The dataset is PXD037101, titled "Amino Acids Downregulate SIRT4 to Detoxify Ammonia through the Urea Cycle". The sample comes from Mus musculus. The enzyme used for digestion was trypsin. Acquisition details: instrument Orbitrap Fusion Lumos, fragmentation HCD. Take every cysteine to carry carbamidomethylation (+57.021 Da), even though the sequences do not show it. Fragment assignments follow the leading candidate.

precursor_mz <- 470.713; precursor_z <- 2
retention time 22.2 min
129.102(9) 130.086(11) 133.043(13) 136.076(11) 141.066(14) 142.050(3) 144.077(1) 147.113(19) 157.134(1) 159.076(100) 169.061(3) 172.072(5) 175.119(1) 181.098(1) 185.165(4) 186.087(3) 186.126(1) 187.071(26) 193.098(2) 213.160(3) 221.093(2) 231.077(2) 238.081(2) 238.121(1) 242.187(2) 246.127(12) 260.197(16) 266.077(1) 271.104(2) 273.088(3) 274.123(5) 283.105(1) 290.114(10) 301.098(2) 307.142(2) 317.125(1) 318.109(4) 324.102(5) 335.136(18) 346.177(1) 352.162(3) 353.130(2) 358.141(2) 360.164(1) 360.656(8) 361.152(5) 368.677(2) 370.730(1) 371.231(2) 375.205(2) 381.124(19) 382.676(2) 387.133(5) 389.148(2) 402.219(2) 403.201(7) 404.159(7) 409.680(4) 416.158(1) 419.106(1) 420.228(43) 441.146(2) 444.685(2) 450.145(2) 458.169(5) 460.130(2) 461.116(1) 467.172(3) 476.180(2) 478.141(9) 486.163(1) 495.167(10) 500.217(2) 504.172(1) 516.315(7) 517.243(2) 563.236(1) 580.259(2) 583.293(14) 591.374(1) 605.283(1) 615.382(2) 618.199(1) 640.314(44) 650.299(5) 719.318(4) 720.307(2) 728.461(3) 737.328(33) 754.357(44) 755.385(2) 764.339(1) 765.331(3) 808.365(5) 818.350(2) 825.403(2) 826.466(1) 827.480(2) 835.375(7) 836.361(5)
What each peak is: 129.102 (y1-H2O) | 130.086 (y1-NH3) | 133.043 (immonium C(cam)) | 136.076 (immonium Y) | 144.077 (NG-CO internal) | 147.113 (y1) | 159.076 (a2) | 169.061 (b2-H2O) | 172.072 (NG internal) | 186.087 (AN internal) | 187.071 (b2) | 193.098 (GY-CO internal) | 221.093 (GY internal) | 242.187 (y2-H2O) | 246.127 (CI-CO internal) | 260.197 (y2) | 274.123 (CI internal) | 283.105 (b3-H2O) | 324.102 (YC internal) | 335.136 (NGY internal) | 358.141 (b4) | 381.124 (GYC internal) | 402.219 (y3-H2O) | 403.201 (y3-NH3) | 420.228 (y3) | 495.167 (NGYC internal) | 504.172 (b5-NH3) | 583.293 (y4) | 640.314 (y5) | 737.328 (y6-NH3) | 754.357 (y6) | 808.365 (y7-NH3)
Call: DANGYCIK
ID confidence: very high, 99%
Modified residues: only the fixed ones
Elemental formula: C39H61N11O14S
Cleavages seen: 6 of 7
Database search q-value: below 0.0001
Protein's organism: Mus musculus
Residues the ladder does not order: D1-A2